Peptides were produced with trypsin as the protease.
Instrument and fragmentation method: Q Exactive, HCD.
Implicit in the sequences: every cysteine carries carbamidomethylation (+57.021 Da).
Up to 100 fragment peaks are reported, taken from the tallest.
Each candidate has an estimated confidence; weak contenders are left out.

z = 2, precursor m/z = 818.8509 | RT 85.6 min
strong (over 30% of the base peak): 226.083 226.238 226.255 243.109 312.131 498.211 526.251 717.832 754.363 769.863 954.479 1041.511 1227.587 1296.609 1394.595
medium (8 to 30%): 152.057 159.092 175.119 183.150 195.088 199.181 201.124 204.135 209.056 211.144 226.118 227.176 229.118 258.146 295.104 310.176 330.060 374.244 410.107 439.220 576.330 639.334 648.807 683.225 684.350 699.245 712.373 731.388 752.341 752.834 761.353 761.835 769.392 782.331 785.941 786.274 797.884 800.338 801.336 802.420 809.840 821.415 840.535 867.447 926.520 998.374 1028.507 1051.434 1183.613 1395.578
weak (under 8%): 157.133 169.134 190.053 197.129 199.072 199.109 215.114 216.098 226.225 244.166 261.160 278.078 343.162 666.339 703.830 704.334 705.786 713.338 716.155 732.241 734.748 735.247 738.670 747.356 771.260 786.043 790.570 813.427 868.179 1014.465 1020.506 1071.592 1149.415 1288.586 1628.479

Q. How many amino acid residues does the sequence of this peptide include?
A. The peptide has 13 residues.

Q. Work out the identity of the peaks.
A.
parent-H3PO4^2	769.863
y9	1041.511
b2	243.109
b3-H3PO4	312.131
y6	754.363
y10	1227.587
y11-H3PO4	1296.609
y8	954.479
b2-NH3	226.083
y4	526.251
y11	1394.595
b4-H3PO4	498.211
y2	310.176
y5	639.334
y7	867.447
y3	439.220
b3	410.107
int SI	201.124
int ID	229.118
y12^2	761.835
parent-H2O^2	809.840
immonium W	159.092
y11-H3PO4^2	648.807
b5	683.225
a2	215.114

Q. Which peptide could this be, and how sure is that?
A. NQS[+79.9663]WSSIDLSEYK
Certainty: very high

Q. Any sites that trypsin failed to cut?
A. Zero missed sites.

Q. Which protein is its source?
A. Protein SOSEKI 5 (SOK5, Q9FJF5), residues 177 to 189 (not unique: other genes encoding it, 2).

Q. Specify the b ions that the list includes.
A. b2, b3 and b5.

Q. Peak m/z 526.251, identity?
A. m/z 526.251 = y4; the last 4 residues (SEYK), charge 1+.